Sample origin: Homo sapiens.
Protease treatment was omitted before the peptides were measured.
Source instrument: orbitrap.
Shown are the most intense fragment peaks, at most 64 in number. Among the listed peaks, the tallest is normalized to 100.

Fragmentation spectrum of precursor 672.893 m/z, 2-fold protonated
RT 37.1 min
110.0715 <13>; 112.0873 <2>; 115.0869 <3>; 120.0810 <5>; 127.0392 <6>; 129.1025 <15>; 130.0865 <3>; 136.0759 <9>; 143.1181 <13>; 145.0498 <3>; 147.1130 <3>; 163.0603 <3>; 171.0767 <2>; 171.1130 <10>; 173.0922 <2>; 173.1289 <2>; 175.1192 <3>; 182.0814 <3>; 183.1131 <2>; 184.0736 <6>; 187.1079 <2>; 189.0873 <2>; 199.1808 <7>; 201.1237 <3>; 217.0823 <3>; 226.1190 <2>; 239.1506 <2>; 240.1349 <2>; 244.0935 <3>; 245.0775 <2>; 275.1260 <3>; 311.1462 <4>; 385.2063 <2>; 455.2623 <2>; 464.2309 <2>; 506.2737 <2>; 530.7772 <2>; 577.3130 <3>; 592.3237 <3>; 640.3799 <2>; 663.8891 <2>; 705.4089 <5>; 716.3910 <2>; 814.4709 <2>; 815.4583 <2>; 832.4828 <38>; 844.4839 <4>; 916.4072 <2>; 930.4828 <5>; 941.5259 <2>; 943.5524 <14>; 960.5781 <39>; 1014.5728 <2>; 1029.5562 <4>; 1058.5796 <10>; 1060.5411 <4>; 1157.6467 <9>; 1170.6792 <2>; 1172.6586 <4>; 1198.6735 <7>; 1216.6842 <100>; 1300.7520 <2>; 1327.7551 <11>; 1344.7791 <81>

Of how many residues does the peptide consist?
12 residues in total.

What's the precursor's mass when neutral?
Take the m/z, subtract 1.00728, multiply what remains by 2, and you get 1343.771 Da.

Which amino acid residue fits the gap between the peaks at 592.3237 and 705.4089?
The residue mass of leucine or isoleucine (L/I) is 113.0841, which matches the gap of 113.0852.

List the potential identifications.
AVVDVRIGMTRK, probability 0.99

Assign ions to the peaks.
Imm-R-NH3 (112.0873), y1-H2O (129.1025), y1-NH3 (130.0865), a2 (143.1181), y1 (147.1130), b2 (171.1130), b4 (385.2063), y5 (592.3237), b6 (640.3799), precursor-H2O²⁺ (663.8891), y6 (705.4089), y7-NH3 (844.4839), b9 (941.5259), y8-NH3 (943.5524), y8 (960.5781), y9-NH3 (1058.5796), y10-NH3 (1157.6467), a11 (1170.6792), b11 (1198.6735), precursor (1344.7791)

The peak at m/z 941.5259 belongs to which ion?
The signal at m/z 941.5259 is annotated b9: the first 9 residues (AVVDVRIGM), charge 1+.